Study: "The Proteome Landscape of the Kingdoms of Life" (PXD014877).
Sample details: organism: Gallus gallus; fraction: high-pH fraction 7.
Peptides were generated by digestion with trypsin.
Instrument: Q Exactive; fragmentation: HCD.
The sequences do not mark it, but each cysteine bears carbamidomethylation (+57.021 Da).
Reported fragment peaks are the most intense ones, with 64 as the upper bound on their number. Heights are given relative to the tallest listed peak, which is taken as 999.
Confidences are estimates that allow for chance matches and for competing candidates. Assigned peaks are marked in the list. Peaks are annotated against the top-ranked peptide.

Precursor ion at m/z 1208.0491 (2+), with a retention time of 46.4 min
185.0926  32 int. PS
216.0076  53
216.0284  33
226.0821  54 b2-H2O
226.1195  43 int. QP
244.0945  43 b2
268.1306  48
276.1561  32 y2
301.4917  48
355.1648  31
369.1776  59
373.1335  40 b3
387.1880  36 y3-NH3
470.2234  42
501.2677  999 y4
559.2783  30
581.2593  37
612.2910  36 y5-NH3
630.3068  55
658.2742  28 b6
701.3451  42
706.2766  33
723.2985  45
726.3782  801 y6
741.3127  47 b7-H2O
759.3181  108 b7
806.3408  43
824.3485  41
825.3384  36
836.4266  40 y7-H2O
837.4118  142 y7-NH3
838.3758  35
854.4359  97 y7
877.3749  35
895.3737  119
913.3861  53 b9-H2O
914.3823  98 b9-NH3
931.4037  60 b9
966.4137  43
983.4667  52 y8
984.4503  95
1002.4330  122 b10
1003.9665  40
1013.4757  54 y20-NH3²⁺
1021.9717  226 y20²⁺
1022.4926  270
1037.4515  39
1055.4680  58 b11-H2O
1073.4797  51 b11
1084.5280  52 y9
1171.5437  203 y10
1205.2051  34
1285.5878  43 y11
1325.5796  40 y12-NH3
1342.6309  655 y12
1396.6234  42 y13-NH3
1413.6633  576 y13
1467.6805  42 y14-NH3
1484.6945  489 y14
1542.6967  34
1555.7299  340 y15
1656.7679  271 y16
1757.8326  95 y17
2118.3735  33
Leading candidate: ENEPSTTTAAAGNSTEQPQPQEK
Conf.: 99%
Mass error: +0.1 ppm
Bonds covered: 16 of 22
Organism: Gallus gallus
Precursor neutral mass: 2414.084 Da